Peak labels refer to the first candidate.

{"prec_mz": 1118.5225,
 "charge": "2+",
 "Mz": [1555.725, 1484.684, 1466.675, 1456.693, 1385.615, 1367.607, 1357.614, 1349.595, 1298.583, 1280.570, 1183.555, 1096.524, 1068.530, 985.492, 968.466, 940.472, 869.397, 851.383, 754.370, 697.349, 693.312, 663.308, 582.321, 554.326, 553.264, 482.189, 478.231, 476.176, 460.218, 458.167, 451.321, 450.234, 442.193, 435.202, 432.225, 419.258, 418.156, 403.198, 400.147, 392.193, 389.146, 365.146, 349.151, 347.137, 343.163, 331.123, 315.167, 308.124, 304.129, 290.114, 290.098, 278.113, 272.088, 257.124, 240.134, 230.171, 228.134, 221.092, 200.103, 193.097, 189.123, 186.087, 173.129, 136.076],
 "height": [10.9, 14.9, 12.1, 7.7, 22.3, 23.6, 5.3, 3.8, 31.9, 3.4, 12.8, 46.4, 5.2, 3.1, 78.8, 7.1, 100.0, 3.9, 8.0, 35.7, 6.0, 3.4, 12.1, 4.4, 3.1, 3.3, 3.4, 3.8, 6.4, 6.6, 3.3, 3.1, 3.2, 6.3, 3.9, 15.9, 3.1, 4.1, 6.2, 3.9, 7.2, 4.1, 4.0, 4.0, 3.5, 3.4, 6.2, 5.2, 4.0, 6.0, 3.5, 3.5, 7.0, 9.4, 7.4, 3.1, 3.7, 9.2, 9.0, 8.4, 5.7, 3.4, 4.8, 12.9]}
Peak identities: {"y2 +LG": 189.123, "y6": 553.264, "b1 +(tmtpro)-N": 419.258, "b2 +Y": 582.321, "b3 +D": 697.349, "b4 +G": 754.370, "b5 +D": 869.397, "b6 +V": 968.466, "b7 +Q": 1096.524, "b8 +S": 1183.555, "b9 +D": 1298.583, "b10 +S": 1385.615, "b11 +V": 1484.684, "b12 +A": 1555.725, "y4-H2O": 315.167, "y5-H2O": 478.231, "y7-H2O": 663.308, "b5-H2O": 851.383, "b9-H2O": 1280.570, "b10-H2O": 1367.607, "b11-H2O": 1466.675, "a2": 554.326, "a6": 940.472, "a7": 1068.530, "a10": 1357.614, "a11": 1456.693, "internal QG": 186.087, "internal GY-CO": 193.097, "internal AQ": 200.103, "internal GY": 221.092, "internal VQ": 228.134, "internal AQG": 257.124, "internal SDS-H2O": 272.088, "internal GYG": 278.113, "internal SDS": 290.098, "internal YGS-H2O": 290.114, "internal YGS": 308.124, "internal QSD": 331.123, "internal DVQ": 343.163, "internal QGY": 349.151, "internal GYGS": 365.146, "internal QSDS": 418.156, "immonium Y": 136.076}
Call: (tmtpro)-NYDGDVQSDSVAQGYGSLG [0.99]
Calculated mass: 2235.0252 Da
Precursor mass error: +2.3 ppm
Share of listed intensity explained: 86%
Measured neutral mass: 2235.030 Da
Termini: one end was not made by the enzyme
Order taken from the database: G14-S17, L18-G19

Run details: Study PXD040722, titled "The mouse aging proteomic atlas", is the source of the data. Species: Mus musculus. Recorded for this sample: strain: C57BL/6J; genotype: wild type; mixed in run: ages 6, 15, 24 and 30 months. The peptides come from proteins digested with trypsin. Measurements were performed with Orbitrap Fusion Lumos as the instrument.